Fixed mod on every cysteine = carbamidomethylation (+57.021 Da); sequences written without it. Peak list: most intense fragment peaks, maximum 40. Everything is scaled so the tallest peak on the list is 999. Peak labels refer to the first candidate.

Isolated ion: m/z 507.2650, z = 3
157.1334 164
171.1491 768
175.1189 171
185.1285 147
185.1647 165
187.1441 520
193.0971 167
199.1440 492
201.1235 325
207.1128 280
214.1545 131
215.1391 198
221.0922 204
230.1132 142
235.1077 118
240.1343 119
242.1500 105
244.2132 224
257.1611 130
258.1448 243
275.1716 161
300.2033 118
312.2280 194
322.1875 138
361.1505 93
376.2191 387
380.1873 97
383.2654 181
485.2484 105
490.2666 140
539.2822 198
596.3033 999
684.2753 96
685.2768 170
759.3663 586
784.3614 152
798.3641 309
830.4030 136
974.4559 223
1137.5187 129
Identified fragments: y2+ +QK = 275.1716; y3+ +T = 376.2191; y4+ +Y = 539.2822; y5+ +G = 596.3033; y6+ +Y = 759.3663; y6++ = 380.1873; y7+ +A = 830.4030; y9+ +GS = 974.4559; y10+ +Y = 1137.5187; b2+ +VV = 199.1440; b3+ +I = 312.2280; b4+ +A = 383.2654; y2-H2O+ = 257.1611; y2-NH3+ = 258.1448; a2+ = 171.1491; internal-IA-CO = 157.1334; internal-IA = 185.1285; internal-YG-CO = 193.0971; internal-AY-CO = 207.1128; internal-YG = 221.0922; internal-TQ = 230.1132; internal-AY = 235.1077
Top candidate: VVIAYGSAYGYTQK
Confidence: firm
Mods: none
Monoisotopic mass: 1518.7718 Da
Precursor mass error: +0.9 ppm
Backbone bonds with an ion: 10 of 13
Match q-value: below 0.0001
Precursor neutral mass: 1518.773 Da
Order not shown by the fragments: G6-S7, Q13-K14

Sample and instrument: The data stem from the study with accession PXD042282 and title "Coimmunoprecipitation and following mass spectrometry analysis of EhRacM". Sample organism: Entamoeba histolytica HM-1:IMSS. Sample details: strain: HM-1:IMSS; material: trophozoites; genotype: HA-EhRacM overexpression; treatment: DSP crosslinking; medium: BIS medium; extract: anti-HA co-immunoprecipitation eluate. Enzyme: trypsin. The spectra were recorded on Orbitrap Fusion Lumos.